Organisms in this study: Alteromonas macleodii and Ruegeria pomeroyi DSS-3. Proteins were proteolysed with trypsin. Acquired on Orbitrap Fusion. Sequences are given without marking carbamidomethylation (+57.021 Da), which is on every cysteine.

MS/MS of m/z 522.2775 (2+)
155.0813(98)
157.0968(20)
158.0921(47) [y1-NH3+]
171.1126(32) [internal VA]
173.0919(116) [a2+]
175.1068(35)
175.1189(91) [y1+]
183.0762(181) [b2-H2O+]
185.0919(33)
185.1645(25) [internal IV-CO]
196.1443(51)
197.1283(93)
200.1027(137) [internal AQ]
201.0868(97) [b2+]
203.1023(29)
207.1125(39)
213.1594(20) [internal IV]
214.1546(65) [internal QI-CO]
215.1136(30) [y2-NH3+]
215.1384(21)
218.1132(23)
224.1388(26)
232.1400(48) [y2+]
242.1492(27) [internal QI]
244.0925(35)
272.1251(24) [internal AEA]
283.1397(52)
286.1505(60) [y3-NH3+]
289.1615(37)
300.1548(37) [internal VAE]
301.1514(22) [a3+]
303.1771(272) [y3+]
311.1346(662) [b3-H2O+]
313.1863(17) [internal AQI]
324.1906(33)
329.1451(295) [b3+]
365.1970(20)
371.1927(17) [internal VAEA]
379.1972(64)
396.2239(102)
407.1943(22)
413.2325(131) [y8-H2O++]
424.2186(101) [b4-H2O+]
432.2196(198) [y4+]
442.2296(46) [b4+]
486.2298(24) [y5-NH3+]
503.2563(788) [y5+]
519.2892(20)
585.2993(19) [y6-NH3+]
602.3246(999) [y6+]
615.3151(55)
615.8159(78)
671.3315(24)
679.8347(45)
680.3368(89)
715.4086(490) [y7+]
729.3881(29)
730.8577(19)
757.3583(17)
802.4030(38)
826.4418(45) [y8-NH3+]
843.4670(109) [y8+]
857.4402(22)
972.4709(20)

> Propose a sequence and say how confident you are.
  EAQIVAEAGR (confidence 99%)

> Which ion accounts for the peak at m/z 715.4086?
The ion observed at m/z 715.4086 is y7+. It represents the last 7 residues (IVAEAGR), charge 1+.

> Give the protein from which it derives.
Protein translocase subunit SecA 1 (secA1, Q5LWK0, Ruegeria pomeroyi), residues 477 to 486.

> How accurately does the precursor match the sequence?
The m/z calculates to 522.2776, so the error is -0.3 ppm.